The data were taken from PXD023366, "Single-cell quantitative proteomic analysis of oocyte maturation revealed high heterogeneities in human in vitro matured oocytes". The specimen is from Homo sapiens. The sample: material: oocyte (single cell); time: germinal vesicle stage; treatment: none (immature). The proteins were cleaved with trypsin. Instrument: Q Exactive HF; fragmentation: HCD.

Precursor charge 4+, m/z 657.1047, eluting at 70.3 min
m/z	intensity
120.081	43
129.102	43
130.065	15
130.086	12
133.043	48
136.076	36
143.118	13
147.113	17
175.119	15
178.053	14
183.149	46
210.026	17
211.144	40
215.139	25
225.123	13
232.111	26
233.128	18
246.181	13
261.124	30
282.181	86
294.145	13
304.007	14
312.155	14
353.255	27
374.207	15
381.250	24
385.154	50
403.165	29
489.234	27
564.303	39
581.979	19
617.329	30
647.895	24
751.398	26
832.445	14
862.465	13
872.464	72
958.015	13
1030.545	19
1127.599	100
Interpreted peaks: 175.119 [y1 +R], 832.445 [y6], 1030.545 [y8 +PT], 1127.599 [y9 +P], 564.303 [y9²⁺], 872.464 [y14²⁺], 581.979 [y14³⁺], 403.165 [b3 +ELC[Carbamidomethyl]], 225.123 [b2-H2O], 385.154 [b3-H2O], 215.139 [a2], 183.149 [internal PL-CO], 211.144 [internal PL], 233.128 [internal PY-CO], 261.124 [internal PY], 282.181 [internal PLA], 374.207 [internal PYL], 381.250 [internal VPLA], 489.234 [internal PYLD], 617.329 [internal PYLDK], 120.081 [Imm-F], 133.043 [Imm-C(cam)], 136.076 [Imm-Y]
Hits:
#1 ELC[Carbamidomethyl]VPLAVPYLDKPPTPLHFYR - good, 90%
Chemical formula: C125H189N29O31S; Calculated mass: 2624.3825 Da; Precursor error: +2.7 ppm; Matched intensity: 73%; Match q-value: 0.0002; Precursor neutral mass: 2624.390 Da; Stretches of unproven order: E1-C3, V4-V8, P9-K13, P15-T16, P17-Y21